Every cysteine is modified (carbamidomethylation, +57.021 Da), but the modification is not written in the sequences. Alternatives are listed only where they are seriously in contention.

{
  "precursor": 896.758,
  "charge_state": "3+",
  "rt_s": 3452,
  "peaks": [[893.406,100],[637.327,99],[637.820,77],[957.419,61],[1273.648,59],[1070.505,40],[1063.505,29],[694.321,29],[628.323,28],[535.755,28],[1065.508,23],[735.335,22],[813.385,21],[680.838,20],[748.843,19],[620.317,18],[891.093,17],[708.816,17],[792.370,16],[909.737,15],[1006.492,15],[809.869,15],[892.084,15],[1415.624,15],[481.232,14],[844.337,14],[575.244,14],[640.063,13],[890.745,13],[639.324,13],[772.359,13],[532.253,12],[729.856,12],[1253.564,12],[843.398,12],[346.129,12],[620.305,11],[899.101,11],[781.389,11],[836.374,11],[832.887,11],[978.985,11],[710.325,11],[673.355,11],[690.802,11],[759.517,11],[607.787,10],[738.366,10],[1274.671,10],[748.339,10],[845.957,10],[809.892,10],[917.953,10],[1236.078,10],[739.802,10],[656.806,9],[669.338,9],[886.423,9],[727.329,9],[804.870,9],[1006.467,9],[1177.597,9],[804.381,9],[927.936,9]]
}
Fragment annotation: 620.317: y6; 735.335: y7; 836.374: y8; 893.406: y9; 1006.492: y10; 1063.505: y11; 532.253: y11(2+); 1273.648: y13; 637.327: y13(2+); 680.838: y14(2+); 781.389: y17(2+); 809.892: y18(2+); 844.337: b11; 957.419: b12; 1070.505: b13; 1415.624: b18; 628.323: y13-H2O(2+); 1253.564: b16-H2O; 890.745: precursor-H2O(3+); 891.093: precursor-NH3(3+)
Top candidate: SPGGSSGGEGALIGSGGSPLGLGTDMGGSIR
Estimated probability: 90%
Modifications: none | Molecular formula: C109H182N34O43S | Theoretical neutral mass: 2687.2821 Da | Explained intensity: 49% | Bond coverage: 12 of 30 | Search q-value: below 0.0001 | Observed mass: 2687.252 Da | Residues whose order the peaks leave open: S1-A11, S15-G17, P19-L20, M26-R31

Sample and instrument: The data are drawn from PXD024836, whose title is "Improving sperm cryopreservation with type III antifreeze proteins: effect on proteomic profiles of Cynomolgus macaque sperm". The study asks how antifreeze protein III (AFP III) protects cynomolgus macaque sperm during cryopreservation. Sperm proteomes of three groups were compared: fresh sperm, sperm frozen-thawed without AFP III, and sperm frozen-thawed with 0.1 µg/ml AFP III. Recorded for this sample: organism: Macaca fascicularis; material: sperm. The digest was prepared with trypsin. Instrument | timsTOF Pro.